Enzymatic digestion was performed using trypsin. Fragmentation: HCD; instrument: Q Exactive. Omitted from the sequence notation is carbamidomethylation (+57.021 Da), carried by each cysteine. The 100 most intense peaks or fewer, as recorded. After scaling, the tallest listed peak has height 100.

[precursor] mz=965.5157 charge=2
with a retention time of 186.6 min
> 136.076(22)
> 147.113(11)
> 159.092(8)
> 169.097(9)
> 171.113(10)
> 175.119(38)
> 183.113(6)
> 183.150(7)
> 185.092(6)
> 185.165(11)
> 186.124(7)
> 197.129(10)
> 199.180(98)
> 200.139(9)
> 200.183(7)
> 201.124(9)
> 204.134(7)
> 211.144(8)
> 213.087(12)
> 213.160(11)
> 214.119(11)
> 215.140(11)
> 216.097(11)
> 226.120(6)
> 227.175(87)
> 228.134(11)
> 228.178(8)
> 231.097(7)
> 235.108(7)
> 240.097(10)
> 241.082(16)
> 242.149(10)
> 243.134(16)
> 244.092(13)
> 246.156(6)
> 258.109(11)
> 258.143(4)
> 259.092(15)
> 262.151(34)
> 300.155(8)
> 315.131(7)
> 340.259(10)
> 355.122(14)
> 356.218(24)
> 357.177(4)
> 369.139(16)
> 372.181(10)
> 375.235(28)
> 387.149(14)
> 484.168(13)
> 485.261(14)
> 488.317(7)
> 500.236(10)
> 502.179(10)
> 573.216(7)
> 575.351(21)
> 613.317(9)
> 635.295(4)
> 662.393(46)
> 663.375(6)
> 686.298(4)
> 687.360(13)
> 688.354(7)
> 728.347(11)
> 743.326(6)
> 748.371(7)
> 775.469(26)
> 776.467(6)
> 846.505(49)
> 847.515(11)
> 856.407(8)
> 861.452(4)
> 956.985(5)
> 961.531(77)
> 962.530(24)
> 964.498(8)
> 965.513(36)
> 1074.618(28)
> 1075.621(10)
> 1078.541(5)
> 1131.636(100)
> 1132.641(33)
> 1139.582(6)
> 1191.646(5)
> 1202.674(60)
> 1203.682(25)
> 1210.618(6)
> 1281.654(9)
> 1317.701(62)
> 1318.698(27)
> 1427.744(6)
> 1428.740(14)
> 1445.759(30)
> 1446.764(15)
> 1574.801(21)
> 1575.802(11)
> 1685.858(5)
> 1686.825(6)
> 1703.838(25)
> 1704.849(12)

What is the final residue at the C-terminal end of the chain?
R, that is, arginine.

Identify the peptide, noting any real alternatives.
IIEEQDAGLDALSSIISR, 90%

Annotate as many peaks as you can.
171.113 int. GL
175.119 y1
183.113 int. LS-H2O
199.180 a2
200.183 a2 13C
201.124 int. LS
215.140 int. IE-CO
216.097 int. QD-CO
227.175 b2
228.178 b2 13C
231.097 int. EE-CO
240.097 int. EQ-H2O
241.082 int. EE-H2O
242.149 int. AGL
243.134 int. IE
244.092 int. QD
258.109 int. EQ
259.092 int. EE
262.151 y2
300.155 int. LDA
315.131 int. QDA
356.218 b3
357.177 int. DAGL
369.139 int. EEQ-H2O
375.235 y3
387.149 int. EEQ
485.261 b4
488.317 y4
500.236 int. IEEQ
502.179 int. EEQD
575.351 y5
613.317 b5
728.347 b6
775.469 y7
776.467 y7 13C
846.505 y8
847.515 y8 13C
856.407 b8
961.531 y9
962.530 y9 13C
965.513 precursor++
1074.618 y10
1075.621 y10 13C
1131.636 y11
1132.641 y11 13C
1202.674 y12
1203.682 y12 13C
1317.701 y13
1318.698 y13 13C
1427.744 y14-H2O
1428.740 y14-NH3
1445.759 y14
1446.764 y14 13C
1574.801 y15
1575.802 y15 13C
1686.825 y16-NH3
1703.838 y16
1704.849 y16 13C

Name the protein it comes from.
Syntaxin 8 (STX8, A0A674H8D4), residues 147 to 164.

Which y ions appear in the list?
y1, y2, y3, y4, y5, y7, y8, y9, y10, y11, y12, y13, y14, y15 and y16.

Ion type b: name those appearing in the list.
b2, b3, b4, b5, b6 and b8.